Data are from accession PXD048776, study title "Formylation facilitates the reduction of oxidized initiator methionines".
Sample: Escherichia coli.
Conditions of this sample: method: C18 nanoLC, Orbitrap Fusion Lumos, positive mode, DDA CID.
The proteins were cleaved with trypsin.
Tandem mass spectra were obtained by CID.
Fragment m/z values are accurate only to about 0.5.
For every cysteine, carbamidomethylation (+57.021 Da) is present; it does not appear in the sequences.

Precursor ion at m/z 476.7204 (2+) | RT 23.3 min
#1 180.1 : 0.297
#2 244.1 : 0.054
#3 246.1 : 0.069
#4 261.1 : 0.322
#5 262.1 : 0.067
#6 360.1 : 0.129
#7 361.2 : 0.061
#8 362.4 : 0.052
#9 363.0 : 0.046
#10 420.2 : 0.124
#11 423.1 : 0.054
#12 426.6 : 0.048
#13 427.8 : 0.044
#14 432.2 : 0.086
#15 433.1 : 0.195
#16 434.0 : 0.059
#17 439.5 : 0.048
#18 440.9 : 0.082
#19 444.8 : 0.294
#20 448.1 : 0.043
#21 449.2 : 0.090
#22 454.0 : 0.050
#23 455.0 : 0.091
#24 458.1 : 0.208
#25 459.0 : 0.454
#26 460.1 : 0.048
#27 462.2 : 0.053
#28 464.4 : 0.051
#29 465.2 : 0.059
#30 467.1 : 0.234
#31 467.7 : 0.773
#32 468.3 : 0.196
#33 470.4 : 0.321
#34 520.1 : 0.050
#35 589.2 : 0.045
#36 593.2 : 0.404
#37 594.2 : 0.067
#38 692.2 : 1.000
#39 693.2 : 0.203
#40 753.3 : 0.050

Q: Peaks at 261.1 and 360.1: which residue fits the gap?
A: A difference of 99.0 is observed; it matches valine (V), residue mass 99.1.

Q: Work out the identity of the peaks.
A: y2 262.1 | y5 433.1 | y6 593.2 | y7 692.2 | y8^2+ 420.2 | b2 261.1 | b3 360.1 | b4 520.1 | parent-H2O^2+ 467.7 | y5 13C 434.0 | y6 13C 594.2 | y7 13C 693.2

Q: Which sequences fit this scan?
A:
#1 LM(+15.99)VCGGGSR, 99%

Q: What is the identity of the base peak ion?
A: The ion at m/z 692.2 is y7, corresponding to the last 7 residues (VCGGGSR), charge 1+.

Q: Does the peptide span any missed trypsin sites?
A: Missed cleavages: none.